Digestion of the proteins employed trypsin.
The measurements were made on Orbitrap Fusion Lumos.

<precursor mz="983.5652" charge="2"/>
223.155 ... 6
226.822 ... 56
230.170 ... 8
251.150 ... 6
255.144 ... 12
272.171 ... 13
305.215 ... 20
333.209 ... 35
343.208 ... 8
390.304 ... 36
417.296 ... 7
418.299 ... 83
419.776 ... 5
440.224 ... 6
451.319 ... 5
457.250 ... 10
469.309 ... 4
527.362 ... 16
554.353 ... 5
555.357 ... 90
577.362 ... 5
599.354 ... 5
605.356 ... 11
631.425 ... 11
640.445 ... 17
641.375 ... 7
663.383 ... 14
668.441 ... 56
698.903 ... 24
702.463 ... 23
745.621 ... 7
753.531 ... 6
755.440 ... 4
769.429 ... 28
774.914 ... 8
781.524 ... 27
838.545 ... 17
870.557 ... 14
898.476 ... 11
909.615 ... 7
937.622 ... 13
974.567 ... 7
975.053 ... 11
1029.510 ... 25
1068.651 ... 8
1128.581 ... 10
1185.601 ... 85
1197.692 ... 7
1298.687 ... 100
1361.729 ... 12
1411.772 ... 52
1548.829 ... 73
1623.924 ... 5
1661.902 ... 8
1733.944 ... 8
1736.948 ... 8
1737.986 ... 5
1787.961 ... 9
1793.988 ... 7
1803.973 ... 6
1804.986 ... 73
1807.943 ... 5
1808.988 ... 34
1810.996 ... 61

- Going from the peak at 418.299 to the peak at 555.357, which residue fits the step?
  The distance between the peaks is 137.058, which fits the residue mass of histidine (H), 137.059.

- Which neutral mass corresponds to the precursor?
  By the relation M = (m/z − 1.00728) × 2, M is 1965.116 Da.

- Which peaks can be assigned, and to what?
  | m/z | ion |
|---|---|
| 272.17 | y2 +PR |
| 343.21 | y3 +A |
| 457.25 | y4 +N |
| 641.38 | y6 +AI |
| 769.43 | y7 +Q |
| 898.48 | y8 +E |
| 1029.51 | y9 +M |
| 1128.58 | y10 +V |
| 1185.60 | y11 +G |
| 1298.69 | y12 +L |
| 1411.77 | y13 +I |
| 1548.83 | y14 +H |
| 774.91 | y14^2 |
| 418.30 | b1 +[+304.2071]-L |
| 555.36 | b2 +H |
| 668.44 | b3 +I |
| 781.52 | b4 +L |
| 838.55 | b5 +G |
| 937.62 | b6 +V |
| 1068.65 | b7 +M |
| 1197.69 | b8 +E |
| 599.35 | b8^2 |
| 663.38 | b9^2 +Q |
| 698.90 | b10^2 +A |
| 755.44 | b11^2 +I |
| 1623.92 | b12 +N |
| 255.14 | y2-NH3 |
| 440.22 | y4-NH3 |
| 390.30 | a1 |
| 527.36 | a2 |
| 640.45 | a3 |
| 753.53 | a4 |
| 909.62 | a6 |
| 974.57 | precursor-H2O^2 |
| 975.05 | precursor-NH3^2 |
| 223.16 | internal-HI-CO |
| 251.15 | internal-HI |
| 305.22 | tag ion |

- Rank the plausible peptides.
  [+304.2071]-LHILGVMEQAINAPR
Certainty: 99%

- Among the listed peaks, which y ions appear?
  y2, y3, y4, y6, y7, y8, y9, y10, y11, y12, y13 and y14.